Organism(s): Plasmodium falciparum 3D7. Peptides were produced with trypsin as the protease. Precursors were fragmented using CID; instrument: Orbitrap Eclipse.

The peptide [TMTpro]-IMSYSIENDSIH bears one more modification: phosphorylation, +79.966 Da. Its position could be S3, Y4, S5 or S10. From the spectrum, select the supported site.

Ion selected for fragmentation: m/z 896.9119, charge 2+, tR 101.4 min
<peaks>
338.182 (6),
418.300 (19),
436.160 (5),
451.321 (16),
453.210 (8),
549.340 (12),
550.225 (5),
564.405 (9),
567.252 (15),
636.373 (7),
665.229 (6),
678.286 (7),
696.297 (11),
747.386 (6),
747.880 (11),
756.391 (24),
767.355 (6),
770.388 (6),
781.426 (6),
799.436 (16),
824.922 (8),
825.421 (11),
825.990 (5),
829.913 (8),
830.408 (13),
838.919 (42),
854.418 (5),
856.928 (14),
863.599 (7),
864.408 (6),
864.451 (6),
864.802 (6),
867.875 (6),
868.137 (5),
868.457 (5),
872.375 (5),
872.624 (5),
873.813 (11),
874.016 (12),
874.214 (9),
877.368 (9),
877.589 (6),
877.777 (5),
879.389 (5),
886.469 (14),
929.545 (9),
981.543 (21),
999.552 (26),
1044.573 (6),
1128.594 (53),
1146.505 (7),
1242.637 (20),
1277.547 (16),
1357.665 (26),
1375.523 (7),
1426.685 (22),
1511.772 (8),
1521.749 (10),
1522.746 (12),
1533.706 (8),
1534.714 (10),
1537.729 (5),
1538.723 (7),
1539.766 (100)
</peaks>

[TMTpro]-IMSYSIENDS[Phospho]IH, with S10 as the site. For b6 at 999.552, b7 at 1128.594 and b9 at 1357.665, S10 gives a match and placement on S5 gives none. Modification at S10 explains b6 at 999.552, b7 at 1128.594 and b9 at 1357.665; modification at Y4 does not. S10, not S3, is consistent with b6 at 999.552, b7 at 1128.594 and b9 at 1357.665.

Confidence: firm
Peak assignments:
y3-H3PO4	338.182
b1	418.300
y3	436.160
y4-H3PO4	453.210
b2	549.340
y5-H3PO4	567.252
b3	636.373
y5	665.229
y6-H3PO4	696.297
b4-H2O	781.426
b4	799.436
b5-H2O	868.457
b5	886.469
b6-H2O	981.543
b6	999.552
b7	1128.594
y10-H3PO4	1146.505
b8	1242.637
y11-H3PO4	1277.547
b9	1357.665
y11	1375.523
b10-H3PO4	1426.685
b11-H3PO4	1539.766